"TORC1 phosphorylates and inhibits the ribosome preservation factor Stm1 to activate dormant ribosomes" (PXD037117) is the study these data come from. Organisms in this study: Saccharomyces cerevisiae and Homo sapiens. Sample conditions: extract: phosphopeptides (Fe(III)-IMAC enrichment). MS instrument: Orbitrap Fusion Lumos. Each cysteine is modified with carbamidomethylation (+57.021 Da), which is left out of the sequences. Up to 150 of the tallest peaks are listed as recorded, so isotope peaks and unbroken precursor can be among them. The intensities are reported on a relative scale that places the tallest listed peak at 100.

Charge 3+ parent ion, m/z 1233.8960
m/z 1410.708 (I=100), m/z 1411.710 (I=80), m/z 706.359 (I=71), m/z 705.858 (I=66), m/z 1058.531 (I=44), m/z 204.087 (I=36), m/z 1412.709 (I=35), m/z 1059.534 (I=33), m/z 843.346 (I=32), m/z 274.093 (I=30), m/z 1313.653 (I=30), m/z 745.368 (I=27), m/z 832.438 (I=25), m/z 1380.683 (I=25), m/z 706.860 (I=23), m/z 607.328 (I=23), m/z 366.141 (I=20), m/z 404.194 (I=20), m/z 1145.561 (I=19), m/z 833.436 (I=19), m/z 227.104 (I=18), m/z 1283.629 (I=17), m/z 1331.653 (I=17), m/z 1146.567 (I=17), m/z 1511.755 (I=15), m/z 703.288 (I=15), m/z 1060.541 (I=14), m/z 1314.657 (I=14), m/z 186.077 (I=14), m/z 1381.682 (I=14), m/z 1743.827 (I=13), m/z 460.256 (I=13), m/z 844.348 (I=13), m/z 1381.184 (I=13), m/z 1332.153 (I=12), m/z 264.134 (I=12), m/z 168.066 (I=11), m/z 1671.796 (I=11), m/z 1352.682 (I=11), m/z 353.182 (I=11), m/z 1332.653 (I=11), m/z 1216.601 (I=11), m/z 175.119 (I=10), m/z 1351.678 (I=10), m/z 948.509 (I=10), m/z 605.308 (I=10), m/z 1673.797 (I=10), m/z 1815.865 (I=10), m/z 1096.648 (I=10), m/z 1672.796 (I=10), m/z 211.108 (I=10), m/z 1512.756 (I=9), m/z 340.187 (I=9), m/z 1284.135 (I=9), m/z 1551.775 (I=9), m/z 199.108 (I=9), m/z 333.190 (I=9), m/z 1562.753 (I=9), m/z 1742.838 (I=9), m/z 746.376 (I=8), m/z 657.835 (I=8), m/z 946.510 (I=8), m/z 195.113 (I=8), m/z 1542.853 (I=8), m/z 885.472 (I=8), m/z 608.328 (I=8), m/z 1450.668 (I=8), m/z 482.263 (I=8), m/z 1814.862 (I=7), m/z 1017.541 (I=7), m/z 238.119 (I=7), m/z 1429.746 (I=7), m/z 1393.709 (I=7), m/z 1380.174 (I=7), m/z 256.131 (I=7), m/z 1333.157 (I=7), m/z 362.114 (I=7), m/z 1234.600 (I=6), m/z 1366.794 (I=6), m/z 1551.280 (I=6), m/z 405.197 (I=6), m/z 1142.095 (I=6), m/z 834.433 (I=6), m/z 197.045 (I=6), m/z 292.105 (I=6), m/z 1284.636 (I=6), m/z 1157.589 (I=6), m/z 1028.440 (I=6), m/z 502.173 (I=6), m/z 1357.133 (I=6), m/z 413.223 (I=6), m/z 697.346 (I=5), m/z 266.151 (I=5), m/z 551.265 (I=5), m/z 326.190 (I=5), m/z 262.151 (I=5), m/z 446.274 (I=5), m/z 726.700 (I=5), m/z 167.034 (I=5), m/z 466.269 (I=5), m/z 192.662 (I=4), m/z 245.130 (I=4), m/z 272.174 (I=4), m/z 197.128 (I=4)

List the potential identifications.
S[Phospho]APPS[Phospho]PPFPPPPAFPELAACTPPASPEPMSALASR 0.99

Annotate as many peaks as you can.
175.119  y1
262.151  y2
333.190  y3
446.274  y4
832.438  y8
1058.531  y10
1145.561  y11
1216.601  y12
1313.653  y13
1410.708  y14
705.858  y14(2+)
1511.755  y15
1671.796  y16
1742.838  y17
1331.653  y26(2+)
1380.174  y27(2+)
697.346  y14-NH3(2+)
238.119  b3-H3PO4
502.173  b5-H3PO4
843.346  b8-H3PO4
195.113  int PP
199.108  int TP
227.104  int PE
245.130  int PF
256.131  int PAS
266.151  int APP
340.187  int PEL
353.182  int PPAS
362.114  int PPS[Phospho]
413.223  int PPAF
460.256  int PPPPA
482.263  int PELAA
607.328  int PPPPAF
703.288  int PPS[Phospho]PPF
608.328  int PPPPAF+i
706.359  y14(2+)+i
706.860  y14(2+)+2i
833.436  y8+i
834.433  y8+2i
844.348  b8-H3PO4+i
1059.534  y10+i
1060.541  y10+2i
1146.567  y11+i
1314.657  y13+i
1332.153  y26(2+)+i
1332.653  y26(2+)+2i
1333.157  y26(2+)+3i
1411.710  y14+i
1412.709  y14+2i
1512.756  y15+i
1672.796  y16+i
1673.797  y16+2i
1743.827  y17+i

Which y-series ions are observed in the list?
y1, y2, y3, y4, y8, y10, y11, y12, y13, y14, y15, y16, y17, y26 and y27.

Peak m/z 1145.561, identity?
The peak at m/z 1145.561 belongs to y11, i.e. the last 11 residues (SPEPMSALASR), charge 1+.

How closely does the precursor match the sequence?
The deviation from the calculated m/z of 1233.8937 is +1.9 ppm.